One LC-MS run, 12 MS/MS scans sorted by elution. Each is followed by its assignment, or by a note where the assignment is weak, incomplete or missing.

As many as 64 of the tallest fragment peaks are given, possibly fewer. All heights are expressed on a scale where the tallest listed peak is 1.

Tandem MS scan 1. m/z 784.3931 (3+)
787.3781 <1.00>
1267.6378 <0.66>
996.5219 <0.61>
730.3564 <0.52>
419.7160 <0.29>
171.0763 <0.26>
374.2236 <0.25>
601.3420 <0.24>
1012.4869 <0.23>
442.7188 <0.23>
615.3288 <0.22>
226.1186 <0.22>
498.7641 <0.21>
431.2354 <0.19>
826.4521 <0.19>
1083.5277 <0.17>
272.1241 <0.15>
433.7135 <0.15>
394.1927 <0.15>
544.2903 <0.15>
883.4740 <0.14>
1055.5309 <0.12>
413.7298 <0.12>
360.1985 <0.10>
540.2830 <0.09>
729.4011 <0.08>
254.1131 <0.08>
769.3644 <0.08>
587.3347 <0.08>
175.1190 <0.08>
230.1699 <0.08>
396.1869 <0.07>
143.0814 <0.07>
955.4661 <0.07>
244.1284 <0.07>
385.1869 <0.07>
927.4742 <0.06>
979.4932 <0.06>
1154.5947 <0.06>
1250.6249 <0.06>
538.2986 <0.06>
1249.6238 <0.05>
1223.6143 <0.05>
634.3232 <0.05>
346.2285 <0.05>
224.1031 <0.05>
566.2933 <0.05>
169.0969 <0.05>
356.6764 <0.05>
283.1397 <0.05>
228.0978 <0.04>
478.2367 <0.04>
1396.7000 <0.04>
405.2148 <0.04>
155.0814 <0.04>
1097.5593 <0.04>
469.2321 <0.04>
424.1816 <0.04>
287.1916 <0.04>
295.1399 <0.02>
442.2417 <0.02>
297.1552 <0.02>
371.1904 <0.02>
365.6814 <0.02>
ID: [TMT6plex]-GGEAEGGRPGDSTLEERTFR isolated at M+1 (prob. 45%); alternatively another sequence or form (prob. 55%)
Measured neutral mass: 2350.157 Da (M+1 peak)
Fragment annotation:
175.12 → y1
230.17 → tag ion
287.19 → b1
544.29 → b4
730.36 → b6
769.36 → b7-H2O
787.38 → b7
955.47 → b17-H2O²⁺
1097.56 → b10

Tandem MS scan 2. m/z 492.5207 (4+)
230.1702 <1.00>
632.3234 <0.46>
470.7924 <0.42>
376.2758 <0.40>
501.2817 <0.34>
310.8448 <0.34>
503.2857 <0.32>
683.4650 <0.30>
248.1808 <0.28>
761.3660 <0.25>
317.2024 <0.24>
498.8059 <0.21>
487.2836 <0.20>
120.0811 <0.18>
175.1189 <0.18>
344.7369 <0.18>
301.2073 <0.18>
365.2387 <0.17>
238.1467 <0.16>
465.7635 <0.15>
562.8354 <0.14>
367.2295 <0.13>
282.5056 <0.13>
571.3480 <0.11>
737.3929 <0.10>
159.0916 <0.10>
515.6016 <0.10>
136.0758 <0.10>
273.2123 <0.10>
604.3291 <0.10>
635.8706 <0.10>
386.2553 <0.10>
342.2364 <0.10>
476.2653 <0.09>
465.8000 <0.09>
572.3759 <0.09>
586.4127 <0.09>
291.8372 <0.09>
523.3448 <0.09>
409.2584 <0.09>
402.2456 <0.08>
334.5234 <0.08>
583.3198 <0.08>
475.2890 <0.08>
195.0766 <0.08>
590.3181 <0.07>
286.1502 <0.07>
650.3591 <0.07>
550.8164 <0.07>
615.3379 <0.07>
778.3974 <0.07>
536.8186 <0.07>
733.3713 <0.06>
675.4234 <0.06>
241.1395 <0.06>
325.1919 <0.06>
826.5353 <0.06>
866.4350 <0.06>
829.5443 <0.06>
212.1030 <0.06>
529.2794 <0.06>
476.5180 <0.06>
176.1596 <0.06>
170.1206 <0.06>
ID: [TMT6plex]-SWEEQM[Oxidation]IEVGRK[TMT6plex] isolated at M+1 (prob. 90%)
Calculated monoisotopic mass: 1965.0395 Da; Cleavages seen: 8 of 11; Protein: Transcription factor A, mitochondrial (TFAM, Q00059); Location: 217-228; Measured neutral mass: 1966.054 Da (M+1 peak)
Fragment annotation:
159.09 → immonium W
230.17 → tag ion
317.20 → b1
344.74 → y4²⁺
376.28 → y1
409.26 → y5²⁺
465.80 → y6²⁺
475.29 → a2
476.27 → precursor-CH4SO⁴⁺
476.52 → precursor-CH4SO⁴⁺ iso1
503.29 → b2
572.38 → y3-NH3
604.33 → a3
632.32 → b3
733.37 → a4
761.37 → b4

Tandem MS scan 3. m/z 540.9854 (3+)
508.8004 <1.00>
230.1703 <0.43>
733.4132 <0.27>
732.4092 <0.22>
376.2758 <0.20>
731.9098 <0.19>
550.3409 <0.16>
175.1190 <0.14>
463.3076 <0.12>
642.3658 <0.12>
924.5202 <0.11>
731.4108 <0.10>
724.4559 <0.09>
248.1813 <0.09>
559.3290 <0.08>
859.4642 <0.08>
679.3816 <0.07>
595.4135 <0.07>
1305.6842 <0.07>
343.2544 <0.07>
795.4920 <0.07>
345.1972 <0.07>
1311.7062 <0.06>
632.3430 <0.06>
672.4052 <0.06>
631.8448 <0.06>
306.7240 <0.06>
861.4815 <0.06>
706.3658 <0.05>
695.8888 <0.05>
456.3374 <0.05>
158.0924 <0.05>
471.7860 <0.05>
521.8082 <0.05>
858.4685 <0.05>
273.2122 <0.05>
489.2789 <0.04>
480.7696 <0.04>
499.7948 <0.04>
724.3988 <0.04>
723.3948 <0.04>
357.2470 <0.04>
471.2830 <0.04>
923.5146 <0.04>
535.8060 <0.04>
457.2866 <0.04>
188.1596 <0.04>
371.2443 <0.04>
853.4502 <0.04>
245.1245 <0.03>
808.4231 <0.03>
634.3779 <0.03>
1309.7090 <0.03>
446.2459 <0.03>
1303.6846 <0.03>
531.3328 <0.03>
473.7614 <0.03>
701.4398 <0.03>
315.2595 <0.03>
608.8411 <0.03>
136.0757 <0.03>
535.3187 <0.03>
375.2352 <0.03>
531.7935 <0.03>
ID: [TMT6plex]-LLREAEESSK[TMT6plex] isolated at M+1 (prob. 99%)
Calculated monoisotopic mass: 1618.9296 Da; Cleavages seen: 9 of 9; Protein: Signal recognition particle receptor subunit alpha (SRPRA, P08240); Location: 120-129; Measured neutral mass: 1619.934 Da (M+1 peak)
Fragment annotation:
230.17 → tag ion
306.72 → b3²⁺
315.26 → a1
343.25 → b1
371.24 → b4²⁺
376.28 → y1
456.34 → b2
463.31 → y2
471.28 → b6²⁺
471.79 → b6²⁺ iso1
535.81 → b7²⁺
550.34 → y3
595.41 → b3-NH3
679.38 → y4
724.46 → b4-NH3
795.49 → b5-NH3
808.42 → y5

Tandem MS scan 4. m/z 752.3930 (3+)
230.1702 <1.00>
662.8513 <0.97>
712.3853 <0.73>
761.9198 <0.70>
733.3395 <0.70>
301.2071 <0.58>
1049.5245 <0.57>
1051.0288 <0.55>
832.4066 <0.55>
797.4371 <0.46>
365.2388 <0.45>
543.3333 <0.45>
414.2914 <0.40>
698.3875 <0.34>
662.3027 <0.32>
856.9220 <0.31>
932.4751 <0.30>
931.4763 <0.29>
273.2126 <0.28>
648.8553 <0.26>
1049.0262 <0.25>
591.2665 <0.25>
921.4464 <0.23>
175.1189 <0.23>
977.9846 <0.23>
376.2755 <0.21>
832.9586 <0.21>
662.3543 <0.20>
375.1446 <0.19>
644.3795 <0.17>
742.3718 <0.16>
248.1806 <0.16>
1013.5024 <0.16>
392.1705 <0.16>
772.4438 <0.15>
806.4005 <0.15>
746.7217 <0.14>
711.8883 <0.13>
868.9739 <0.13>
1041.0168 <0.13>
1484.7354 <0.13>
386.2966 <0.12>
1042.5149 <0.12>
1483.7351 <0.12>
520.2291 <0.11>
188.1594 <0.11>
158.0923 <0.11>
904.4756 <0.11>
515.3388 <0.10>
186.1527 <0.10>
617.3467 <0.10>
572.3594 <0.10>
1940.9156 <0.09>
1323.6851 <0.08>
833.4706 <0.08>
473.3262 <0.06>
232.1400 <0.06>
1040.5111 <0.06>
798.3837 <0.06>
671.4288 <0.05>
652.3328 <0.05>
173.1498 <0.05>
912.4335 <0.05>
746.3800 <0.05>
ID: [TMT6plex]-ARAIETQC[Carbamidomethyl]YVVAAAQC[Carbamidomethyl]GR isolated at M+2 (prob. 90%)
Calculated monoisotopic mass: 2252.1357 Da; Cleavages seen: 10 of 17; Protein: Deaminated glutathione amidase (NIT1, Q86X76); Location: 244-261; Measured neutral mass: 2254.157 Da (M+2 peak)
Fragment annotation:
158.09 → y1-NH3
175.12 → y1
230.17 → tag ion
232.14 → y2
273.21 → a1
301.21 → b1
375.14 → y3-NH3
392.17 → y3
520.23 → y4
591.27 → y5
662.30 → y6
733.34 → y7
832.41 → y8
931.48 → y9
932.48 → y9 iso1

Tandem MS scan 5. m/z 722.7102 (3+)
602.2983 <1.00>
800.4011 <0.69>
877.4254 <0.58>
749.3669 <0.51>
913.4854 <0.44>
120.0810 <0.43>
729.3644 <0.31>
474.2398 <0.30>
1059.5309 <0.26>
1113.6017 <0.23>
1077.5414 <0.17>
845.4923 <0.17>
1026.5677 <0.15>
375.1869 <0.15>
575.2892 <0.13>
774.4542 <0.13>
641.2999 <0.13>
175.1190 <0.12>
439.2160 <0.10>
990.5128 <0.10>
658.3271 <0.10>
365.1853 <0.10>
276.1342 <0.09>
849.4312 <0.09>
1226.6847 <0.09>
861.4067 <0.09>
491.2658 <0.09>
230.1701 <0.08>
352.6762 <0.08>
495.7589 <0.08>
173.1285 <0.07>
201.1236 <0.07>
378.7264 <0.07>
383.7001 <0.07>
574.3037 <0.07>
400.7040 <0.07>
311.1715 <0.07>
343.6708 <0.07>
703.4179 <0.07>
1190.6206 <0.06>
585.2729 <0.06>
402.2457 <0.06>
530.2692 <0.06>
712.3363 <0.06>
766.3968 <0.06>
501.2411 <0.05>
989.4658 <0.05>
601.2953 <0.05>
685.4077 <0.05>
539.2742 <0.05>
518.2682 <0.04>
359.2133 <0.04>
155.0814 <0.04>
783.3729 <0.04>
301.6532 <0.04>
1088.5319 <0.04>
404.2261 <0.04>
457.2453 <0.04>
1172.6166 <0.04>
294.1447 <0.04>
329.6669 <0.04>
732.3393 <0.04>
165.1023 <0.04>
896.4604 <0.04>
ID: [TMT6plex]-EDQFNGSPPRPQPRGPR isolated at M+2 (prob. 65%); alternatively another sequence or form (prob. 35%)
Measured neutral mass: 2165.109 Da (M+2 peak)
Fragment annotation:
120.08 → immonium F
165.10 → y3²⁺
175.12 → y1
230.17 → tag ion
359.21 → b1
474.24 → b2
574.30 → a3
585.27 → b3-NH3
602.30 → b3
732.34 → b4-NH3
749.37 → b4
1226.68 → y11-H2O

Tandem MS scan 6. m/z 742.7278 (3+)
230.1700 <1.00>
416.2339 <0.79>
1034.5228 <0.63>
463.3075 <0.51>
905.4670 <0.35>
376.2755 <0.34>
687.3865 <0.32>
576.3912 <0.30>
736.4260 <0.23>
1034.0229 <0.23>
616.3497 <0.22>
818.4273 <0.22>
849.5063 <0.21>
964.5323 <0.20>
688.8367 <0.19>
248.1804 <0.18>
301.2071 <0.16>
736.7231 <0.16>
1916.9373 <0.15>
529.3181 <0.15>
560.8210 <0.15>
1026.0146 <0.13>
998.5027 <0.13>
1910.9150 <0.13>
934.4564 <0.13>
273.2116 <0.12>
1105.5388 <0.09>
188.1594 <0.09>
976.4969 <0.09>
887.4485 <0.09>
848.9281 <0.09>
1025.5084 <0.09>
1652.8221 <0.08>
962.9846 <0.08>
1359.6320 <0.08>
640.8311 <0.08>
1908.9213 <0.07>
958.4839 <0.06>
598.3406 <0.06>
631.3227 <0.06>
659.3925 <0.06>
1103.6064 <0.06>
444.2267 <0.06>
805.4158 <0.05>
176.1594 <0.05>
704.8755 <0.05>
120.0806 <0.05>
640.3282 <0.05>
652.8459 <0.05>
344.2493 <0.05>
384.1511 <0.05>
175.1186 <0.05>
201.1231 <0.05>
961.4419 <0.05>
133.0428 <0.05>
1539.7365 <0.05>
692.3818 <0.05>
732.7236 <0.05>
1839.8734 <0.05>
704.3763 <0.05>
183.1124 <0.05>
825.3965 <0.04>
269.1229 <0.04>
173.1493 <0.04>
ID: [TMT6plex]-ADLSAMSAERDLC[Carbamidomethyl]LSK[TMT6plex] isolated at M+1 (prob. 99%)
Calculated monoisotopic mass: 2224.1597 Da; Cleavages seen: 15 of 15; Protein: Serpin B9 (SERPINB9, P50453); Location: 298-313; Measured neutral mass: 2225.162 Da (M+1 peak)
Fragment annotation:
133.04 → immonium C(cam)
183.11 → LS-H2O internal
201.12 → LS internal
230.17 → tag ion
273.21 → a1
301.21 → b1
376.28 → y1
416.23 → b2
463.31 → y2
529.32 → b3
560.82 → y7²⁺
576.39 → y3
598.34 → b4-H2O
616.35 → b4
631.32 → b10²⁺
659.39 → a5
687.39 → b5
688.84 → b11²⁺
704.38 → y10²⁺
704.88 → y10²⁺ iso1
736.43 → y4
736.72 → precursor-NH3³⁺
805.42 → y12²⁺
818.43 → b6
825.40 → b13²⁺
848.93 → y13²⁺
849.51 → y5
887.45 → b7-H2O
905.47 → b7
958.48 → b8-H2O
962.98 → y15²⁺
964.53 → y6
976.50 → b8
1103.61 → y7-NH3
1105.54 → b9
1359.63 → b11-NH3

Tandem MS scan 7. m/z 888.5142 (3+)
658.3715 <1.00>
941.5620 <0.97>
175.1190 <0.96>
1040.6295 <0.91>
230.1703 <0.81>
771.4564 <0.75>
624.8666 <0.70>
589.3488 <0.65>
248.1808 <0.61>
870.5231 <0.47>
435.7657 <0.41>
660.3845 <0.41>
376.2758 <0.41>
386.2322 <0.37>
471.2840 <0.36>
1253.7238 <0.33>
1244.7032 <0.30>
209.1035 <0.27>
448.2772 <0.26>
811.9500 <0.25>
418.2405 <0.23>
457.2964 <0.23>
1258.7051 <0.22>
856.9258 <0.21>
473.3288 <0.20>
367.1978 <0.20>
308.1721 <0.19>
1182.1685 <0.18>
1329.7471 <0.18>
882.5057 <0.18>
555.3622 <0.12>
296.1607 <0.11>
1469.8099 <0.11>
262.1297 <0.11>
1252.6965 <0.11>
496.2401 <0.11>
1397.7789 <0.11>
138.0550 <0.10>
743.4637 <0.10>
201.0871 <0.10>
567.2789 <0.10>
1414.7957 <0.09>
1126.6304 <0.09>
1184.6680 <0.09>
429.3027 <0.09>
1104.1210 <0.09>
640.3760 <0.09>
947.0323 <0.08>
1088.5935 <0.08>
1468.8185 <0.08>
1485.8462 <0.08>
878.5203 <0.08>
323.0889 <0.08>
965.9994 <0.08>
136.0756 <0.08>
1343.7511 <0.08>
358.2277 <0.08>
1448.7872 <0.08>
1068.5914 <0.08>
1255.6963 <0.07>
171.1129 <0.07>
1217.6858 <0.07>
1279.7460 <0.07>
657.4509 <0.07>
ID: [TMT6plex]-AGVSNIVAVHAAVTGLSVEEVVRR isolated at M+1 (prob. 99%)
Calculated monoisotopic mass: 2661.5129 Da; Cleavages seen: 12 of 23; Protein: Tryptophan--tRNA ligase, mitochondrial (WARS2, Q9UGM6); Location: 270-293; Measured neutral mass: 2662.521 Da (M+1 peak)
Fragment annotation:
171.11 → VA internal
175.12 → y1
209.10 → HA internal
230.17 → tag ion
308.17 → AVH internal
358.23 → b2
429.30 → a3
457.30 → b3
589.35 → b10²⁺
624.87 → b11²⁺
658.37 → b5
660.38 → b12²⁺
743.46 → a6
771.46 → b6
811.95 → y15²⁺
870.52 → b7
882.51 → precursor-NH3³⁺
941.56 → b8
1040.63 → b9
1126.63 → y10-NH3
1244.70 → y11
1343.75 → y12
1397.78 → y13-NH3
1414.80 → y13
1468.82 → y14-NH3
1469.81 → y14-NH3 iso1
1485.85 → y14

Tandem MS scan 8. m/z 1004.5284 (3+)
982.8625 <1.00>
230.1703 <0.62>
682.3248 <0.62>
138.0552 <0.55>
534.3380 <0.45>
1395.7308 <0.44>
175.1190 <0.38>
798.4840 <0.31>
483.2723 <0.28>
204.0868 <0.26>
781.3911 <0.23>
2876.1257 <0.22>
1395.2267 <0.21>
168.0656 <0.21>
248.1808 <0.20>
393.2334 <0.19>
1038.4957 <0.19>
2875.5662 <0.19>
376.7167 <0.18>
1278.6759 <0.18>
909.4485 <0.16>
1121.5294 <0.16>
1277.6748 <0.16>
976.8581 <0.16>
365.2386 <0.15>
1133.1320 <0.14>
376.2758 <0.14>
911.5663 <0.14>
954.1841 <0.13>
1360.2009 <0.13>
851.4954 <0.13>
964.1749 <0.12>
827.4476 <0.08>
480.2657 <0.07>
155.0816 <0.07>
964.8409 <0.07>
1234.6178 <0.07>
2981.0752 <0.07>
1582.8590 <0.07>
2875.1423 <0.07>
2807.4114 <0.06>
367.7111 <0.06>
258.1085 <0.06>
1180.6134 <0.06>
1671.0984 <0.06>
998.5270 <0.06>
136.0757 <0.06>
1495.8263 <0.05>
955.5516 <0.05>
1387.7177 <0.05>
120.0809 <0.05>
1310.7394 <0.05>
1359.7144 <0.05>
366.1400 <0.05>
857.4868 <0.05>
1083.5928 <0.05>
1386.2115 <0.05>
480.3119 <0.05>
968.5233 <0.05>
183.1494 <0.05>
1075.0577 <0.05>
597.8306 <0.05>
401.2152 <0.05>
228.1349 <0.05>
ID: [TMT6plex]-YSSDVQEM[Oxidation]ILSSATADRIPIAVSGVR isolated at M+1 (prob. 90%)
Calculated monoisotopic mass: 3009.5644 Da; Cleavages seen: 10 of 25; Protein: Stalled ribosome sensor GCN1 (GCN1, Q92616); Location: 2505-2530; Measured neutral mass: 3010.563 Da (M+1 peak)
Fragment annotation:
136.08 → immonium Y
175.12 → y1
230.17 → tag ion
365.24 → a1
393.23 → b1
401.22 → y4-NH3
480.27 → b2
534.34 → y10²⁺
682.32 → b4
781.39 → b5
798.48 → y8
909.45 → b6
911.57 → y9
982.86 → precursor-CH4SO³⁺
998.53 → precursor-NH3³⁺
1038.50 → b7
1121.53 → b8-CH4SO
1234.62 → b9-CH4SO
1360.20 → b24-H2O²⁺
1495.83 → y15-NH3
1582.86 → y16-NH3

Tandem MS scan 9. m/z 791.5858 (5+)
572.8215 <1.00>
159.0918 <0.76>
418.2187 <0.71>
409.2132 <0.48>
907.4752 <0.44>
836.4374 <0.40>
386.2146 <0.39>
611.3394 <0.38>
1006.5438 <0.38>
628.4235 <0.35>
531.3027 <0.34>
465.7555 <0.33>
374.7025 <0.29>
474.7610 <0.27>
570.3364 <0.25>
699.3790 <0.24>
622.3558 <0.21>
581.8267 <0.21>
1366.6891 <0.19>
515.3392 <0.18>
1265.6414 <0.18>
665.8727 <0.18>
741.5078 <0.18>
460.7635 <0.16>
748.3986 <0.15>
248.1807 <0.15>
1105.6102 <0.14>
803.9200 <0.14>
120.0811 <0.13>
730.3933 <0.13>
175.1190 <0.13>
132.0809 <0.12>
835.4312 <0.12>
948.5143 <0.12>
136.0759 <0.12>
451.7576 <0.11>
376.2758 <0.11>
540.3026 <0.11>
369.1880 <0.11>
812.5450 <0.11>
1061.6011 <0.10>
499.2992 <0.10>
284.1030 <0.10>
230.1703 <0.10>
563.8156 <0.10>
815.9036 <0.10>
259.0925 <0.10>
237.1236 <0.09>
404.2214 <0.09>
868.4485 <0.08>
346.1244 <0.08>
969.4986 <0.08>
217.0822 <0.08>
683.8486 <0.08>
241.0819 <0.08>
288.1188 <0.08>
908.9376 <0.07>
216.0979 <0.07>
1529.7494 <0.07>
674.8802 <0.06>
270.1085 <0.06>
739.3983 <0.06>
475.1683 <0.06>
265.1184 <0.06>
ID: [TMT6plex]-YFAHSILTVSEEEWNTGETYTC[Carbamidomethyl]VVAHEALPNR isolated at M+1 (prob. 95%)
Calculated monoisotopic mass: 3951.8941 Da; Cleavages seen: 25 of 31; Protein: Immunoglobulin heavy constant mu (IGHM, P01871); Location: 392-423; Measured neutral mass: 3952.893 Da (M+1 peak)
Fragment annotation:
120.08 → immonium F
136.08 → immonium Y
159.09 → immonium W
175.12 → y1
216.10 → NT internal
217.08 → SE internal
230.17 → tag ion
237.12 → TY-CO internal
241.08 → EE-H2O internal
259.09 → EE internal
265.12 → TY internal
270.11 → TGE-H2O internal
288.12 → TGE internal
346.12 → SEE internal
369.19 → y3-NH3
374.70 → b4²⁺
386.21 → y3
409.21 → b5-H2O²⁺
418.22 → b5²⁺
465.76 → b6-H2O²⁺
474.76 → b6²⁺
475.17 → SEEE internal
499.30 → y4
531.30 → b7²⁺
540.30 → b2
570.34 → y5
572.82 → b8-H2O²⁺
581.83 → b8²⁺
611.34 → b3
622.36 → b9-H2O²⁺
665.87 → b10-H2O²⁺
674.88 → b10²⁺
683.85 → y12²⁺
699.38 → y6
730.39 → b4-H2O
739.40 → b11²⁺
748.40 → b4
803.92 → b12²⁺
815.90 → y14²⁺
835.43 → b5
836.44 → y7
868.45 → b13²⁺
907.48 → y8
908.94 → y16²⁺
948.51 → b6
1006.54 → y9
1061.60 → b7
1105.61 → y10
1265.64 → y11
1366.69 → y12
1529.75 → y13

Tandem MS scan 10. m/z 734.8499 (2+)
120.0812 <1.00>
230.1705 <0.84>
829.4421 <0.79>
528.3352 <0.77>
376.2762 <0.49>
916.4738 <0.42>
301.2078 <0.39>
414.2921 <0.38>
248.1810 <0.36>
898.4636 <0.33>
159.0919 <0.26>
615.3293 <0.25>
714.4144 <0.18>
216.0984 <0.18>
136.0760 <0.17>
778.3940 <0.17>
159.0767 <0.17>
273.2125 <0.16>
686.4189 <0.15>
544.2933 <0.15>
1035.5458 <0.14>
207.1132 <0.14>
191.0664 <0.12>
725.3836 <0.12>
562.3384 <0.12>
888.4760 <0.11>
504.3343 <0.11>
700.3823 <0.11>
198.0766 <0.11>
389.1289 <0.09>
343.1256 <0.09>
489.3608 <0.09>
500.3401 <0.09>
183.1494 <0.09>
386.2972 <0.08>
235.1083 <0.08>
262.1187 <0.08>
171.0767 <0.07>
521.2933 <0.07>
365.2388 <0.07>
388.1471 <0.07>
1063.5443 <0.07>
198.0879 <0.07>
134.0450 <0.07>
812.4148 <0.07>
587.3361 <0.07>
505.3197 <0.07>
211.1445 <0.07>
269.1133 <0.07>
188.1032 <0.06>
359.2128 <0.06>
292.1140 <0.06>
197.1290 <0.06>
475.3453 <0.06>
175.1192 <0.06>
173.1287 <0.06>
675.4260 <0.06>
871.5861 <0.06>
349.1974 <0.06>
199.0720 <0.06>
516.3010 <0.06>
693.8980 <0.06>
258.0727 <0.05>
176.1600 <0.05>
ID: [TMT6plex]-ALNWDSFNTGD (prob. 99%)
Calculated monoisotopic mass: 1467.6833 Da; Mass error: +1.3 ppm; Cleavages seen: 10 of 10; Protein: Macrophage-capping protein (CAPG, P40121); Location: 154-164; Measured neutral mass: 1467.685 Da; Cleavage: one end was not made by the enzyme
Fragment annotation:
120.08 → immonium F
134.05 → y1
159.08 → TG internal
159.09 → immonium W
188.10 → NT-CO internal
191.07 → y2
198.09 → NT-H2O internal
207.11 → SF-CO internal
216.10 → NT internal
230.17 → tag ion
235.11 → SF internal
262.12 → FN internal
273.21 → a1
292.11 → y3
301.21 → b1
386.30 → a2
388.15 → y4-H2O
389.13 → y4-NH3
414.29 → b2
500.34 → a3
528.34 → b3
686.42 → a4
714.41 → b4
812.41 → b5-NH3
829.44 → b5
888.48 → a6
898.46 → b6-H2O
916.47 → b6
1035.55 → a7
1063.54 → b7

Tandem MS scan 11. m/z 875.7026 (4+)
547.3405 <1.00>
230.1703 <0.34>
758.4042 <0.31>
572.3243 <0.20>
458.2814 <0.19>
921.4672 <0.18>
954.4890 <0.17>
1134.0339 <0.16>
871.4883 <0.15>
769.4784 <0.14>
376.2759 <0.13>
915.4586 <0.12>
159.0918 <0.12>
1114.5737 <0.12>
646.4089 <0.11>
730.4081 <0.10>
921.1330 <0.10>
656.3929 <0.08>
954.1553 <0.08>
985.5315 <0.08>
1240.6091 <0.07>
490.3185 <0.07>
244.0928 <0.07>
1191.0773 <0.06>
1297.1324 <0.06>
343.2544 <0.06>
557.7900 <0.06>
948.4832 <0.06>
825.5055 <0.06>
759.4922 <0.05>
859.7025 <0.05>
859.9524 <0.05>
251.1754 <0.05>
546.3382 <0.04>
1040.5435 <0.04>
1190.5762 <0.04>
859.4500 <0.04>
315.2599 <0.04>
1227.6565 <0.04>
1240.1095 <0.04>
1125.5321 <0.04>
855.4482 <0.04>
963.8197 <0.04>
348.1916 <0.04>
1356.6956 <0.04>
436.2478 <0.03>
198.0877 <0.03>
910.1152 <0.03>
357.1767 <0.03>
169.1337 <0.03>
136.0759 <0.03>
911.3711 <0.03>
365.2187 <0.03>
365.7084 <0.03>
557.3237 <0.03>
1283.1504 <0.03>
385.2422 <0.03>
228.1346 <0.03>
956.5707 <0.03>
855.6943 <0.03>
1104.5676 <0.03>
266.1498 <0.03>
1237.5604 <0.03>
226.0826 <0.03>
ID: [TMT6plex]-LDNWLNELETYC[Carbamidomethyl]TRNDIVNM[Oxidation]LVGNK[TMT6plex] isolated at M+1 (prob. 99%)
Calculated monoisotopic mass: 3497.7689 Da; Cleavages seen: 18 of 24; Protein: Ras-related protein Rab-18 (RAB18, Q9NP72); Location: 99-123; Measured neutral mass: 3498.781 Da (M+1 peak)
Fragment annotation:
136.08 → immonium Y
159.09 → immonium W
226.08 → NE-H2O internal
228.13 → LN internal
230.17 → tag ion
244.09 → NE internal
315.26 → a1
343.25 → b1
357.18 → LNE internal
376.28 → y1
458.28 → b2
490.32 → y2
547.34 → y3
572.32 → b3
646.41 → y4
730.41 → a4
758.40 → b4
759.49 → y5
859.45 → precursor-CH4SO⁴⁺
859.70 → precursor-CH4SO⁴⁺ iso1
859.95 → precursor-CH4SO⁴⁺ iso2
871.49 → b5
956.57 → y7-CH4SO
985.53 → b6
1114.57 → b7
1134.03 → b16²⁺
1190.58 → b17²⁺
1191.08 → b17²⁺ iso1
1227.66 → b8
1240.11 → b18²⁺
1240.61 → b18²⁺ iso1
1297.13 → b19²⁺
1356.70 → b9

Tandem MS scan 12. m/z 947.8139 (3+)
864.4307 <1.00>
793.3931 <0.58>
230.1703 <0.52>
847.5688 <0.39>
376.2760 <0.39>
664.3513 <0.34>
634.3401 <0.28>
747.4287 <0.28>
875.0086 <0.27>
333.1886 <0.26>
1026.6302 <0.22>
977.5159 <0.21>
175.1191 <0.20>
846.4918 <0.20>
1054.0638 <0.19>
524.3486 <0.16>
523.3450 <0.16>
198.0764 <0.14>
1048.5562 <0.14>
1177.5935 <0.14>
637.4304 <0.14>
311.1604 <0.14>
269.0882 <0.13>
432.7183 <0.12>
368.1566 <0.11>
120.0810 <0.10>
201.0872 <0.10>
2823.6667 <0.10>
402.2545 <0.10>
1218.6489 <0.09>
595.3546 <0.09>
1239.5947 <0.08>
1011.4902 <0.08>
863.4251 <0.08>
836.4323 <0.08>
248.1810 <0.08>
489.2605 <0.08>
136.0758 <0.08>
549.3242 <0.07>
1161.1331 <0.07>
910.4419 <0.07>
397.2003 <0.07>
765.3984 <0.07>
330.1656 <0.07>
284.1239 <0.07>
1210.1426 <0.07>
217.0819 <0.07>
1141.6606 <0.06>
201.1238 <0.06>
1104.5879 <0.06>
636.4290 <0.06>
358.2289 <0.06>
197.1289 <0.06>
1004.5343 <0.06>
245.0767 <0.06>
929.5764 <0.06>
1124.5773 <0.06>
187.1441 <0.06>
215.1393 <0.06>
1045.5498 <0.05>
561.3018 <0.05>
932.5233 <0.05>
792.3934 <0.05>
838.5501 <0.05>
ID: [TMT6plex]-QFEIVSNGPADTLDLTYWIDGTR isolated at M+1 (prob. 65%); alternatively [TMT6plex]-QFEIVSN[Deamidated]GPADTLDLTYWIDGTR (prob. 35%)
A deamidated peptide is hard to tell from a heavier isotope of the unmodified one.
Protein: Thrombospondin-2 (THBS2, P35442); Location: 112-134; Measured neutral mass: 2840.420 Da (M+1 peak)
Fragment annotation, taking the likeliest candidate:
120.08 → immonium F
136.08 → immonium Y
175.12 → y1
230.17 → tag ion
333.19 → y3
358.23 → b1
561.30 → y5
634.34 → b3
747.43 → b4
846.49 → b5
910.44 → y7
1011.49 → y8
1104.59 → b8
1124.58 → y9
1239.59 → y10

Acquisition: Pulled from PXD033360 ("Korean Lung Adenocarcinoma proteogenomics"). The sample originates from Homo sapiens. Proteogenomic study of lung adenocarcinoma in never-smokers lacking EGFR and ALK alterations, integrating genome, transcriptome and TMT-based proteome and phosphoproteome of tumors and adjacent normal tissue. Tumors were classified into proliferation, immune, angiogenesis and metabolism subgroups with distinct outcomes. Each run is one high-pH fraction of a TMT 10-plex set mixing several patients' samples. The sample: material: lung tissue; clinical group: never-smoker lung adenocarcinoma without EGFR or ALK alteration; extract: tryptic peptides, high-pH reversed-phase fraction, global proteome; fraction: 17. Protease used: trypsin. MS2 spectra: HCD, acquired on Q Exactive.